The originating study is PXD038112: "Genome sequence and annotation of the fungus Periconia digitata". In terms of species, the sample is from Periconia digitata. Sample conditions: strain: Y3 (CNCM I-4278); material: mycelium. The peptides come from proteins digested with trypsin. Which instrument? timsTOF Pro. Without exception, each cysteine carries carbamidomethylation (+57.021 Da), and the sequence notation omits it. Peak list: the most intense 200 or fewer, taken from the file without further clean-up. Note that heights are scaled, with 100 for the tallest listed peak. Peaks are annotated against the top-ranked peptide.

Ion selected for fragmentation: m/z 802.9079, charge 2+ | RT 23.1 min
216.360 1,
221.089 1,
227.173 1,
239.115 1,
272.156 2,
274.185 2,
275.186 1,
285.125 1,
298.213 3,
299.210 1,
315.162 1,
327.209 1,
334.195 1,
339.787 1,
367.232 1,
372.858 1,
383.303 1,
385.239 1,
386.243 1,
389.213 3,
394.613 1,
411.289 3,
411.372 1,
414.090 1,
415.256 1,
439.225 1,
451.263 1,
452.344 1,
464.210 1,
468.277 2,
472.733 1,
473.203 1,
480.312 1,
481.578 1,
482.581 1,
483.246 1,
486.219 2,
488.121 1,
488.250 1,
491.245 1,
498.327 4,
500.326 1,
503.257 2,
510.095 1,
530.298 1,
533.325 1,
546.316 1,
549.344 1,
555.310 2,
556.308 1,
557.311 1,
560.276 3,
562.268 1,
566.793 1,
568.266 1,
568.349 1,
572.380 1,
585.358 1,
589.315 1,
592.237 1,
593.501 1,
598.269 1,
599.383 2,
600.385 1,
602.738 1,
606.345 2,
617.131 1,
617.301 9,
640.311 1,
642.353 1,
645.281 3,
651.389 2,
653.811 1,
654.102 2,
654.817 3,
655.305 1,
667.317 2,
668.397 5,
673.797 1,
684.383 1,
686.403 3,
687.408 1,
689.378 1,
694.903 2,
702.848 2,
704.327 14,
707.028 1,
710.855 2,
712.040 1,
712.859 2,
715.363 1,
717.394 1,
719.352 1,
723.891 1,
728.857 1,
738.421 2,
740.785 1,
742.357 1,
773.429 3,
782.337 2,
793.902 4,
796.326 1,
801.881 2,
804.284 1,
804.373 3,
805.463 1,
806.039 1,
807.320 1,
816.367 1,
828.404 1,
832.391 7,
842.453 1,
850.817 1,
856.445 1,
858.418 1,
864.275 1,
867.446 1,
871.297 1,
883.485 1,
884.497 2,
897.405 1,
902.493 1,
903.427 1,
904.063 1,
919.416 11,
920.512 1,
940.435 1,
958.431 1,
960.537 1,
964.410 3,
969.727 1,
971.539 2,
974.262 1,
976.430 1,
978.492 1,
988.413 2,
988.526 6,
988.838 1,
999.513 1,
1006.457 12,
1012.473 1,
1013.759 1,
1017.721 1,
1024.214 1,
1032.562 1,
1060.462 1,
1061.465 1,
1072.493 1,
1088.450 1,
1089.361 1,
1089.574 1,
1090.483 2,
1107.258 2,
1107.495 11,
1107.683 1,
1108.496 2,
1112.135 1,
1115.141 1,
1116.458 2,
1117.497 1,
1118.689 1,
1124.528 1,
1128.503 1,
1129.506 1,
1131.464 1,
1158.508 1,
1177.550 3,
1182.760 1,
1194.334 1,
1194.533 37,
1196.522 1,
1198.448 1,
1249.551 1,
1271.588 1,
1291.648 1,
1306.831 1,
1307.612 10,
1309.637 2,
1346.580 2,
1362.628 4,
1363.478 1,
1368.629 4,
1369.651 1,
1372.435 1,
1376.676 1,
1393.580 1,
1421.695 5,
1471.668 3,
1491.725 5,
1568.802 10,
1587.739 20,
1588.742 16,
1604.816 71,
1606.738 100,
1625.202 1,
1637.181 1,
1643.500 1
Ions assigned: y(2)+ = 274.185; y(3)+ = 389.213; y(4)+ = 503.257; y(5)+ = 560.276; y(6)+ = 617.301; y(7)+ = 704.327; y(8)+ = 832.391; y(9)+ = 919.416; y(10)+ = 1006.457; y(11)+ = 1107.495; y(12)+ = 1194.533; y(13)+ = 1307.612; y(14)++ = 710.855; y(15)+ = 1491.725; b(3)+ = 298.213; b(4)+ = 411.289; b(5)+ = 498.327; b(6)+ = 599.383; b(7)+ = 686.403; b(8)+ = 773.429; b(10)+ = 988.526; y(4)-NH3+ = 486.219; y(11)-NH3+ = 1090.483; b(5)-H2O+ = 480.312; b(7)-H2O+ = 668.397; b(9)-H2O+ = 883.485; a(4)+ = 383.303; a(10)+ = 960.537; p-H2O++ = 793.902; p+ = 1604.816; internal LLST = 415.256; y(2)+ isotope = 275.186; b(6)+ isotope = 600.385; b(7)+ isotope = 687.408; y(11)+ isotope = 1108.496
Best hit: LALLSTSSQSGGNDVR
Estimated probability: 0.99
Competing matches: none
Mods: none
Elemental formula: C65H113N21O26
Share of listed intensity explained: 45%
Cleavages seen: 14 of 15
Specificity: one end was not made by the enzyme
Order not shown by the fragments: V15-R16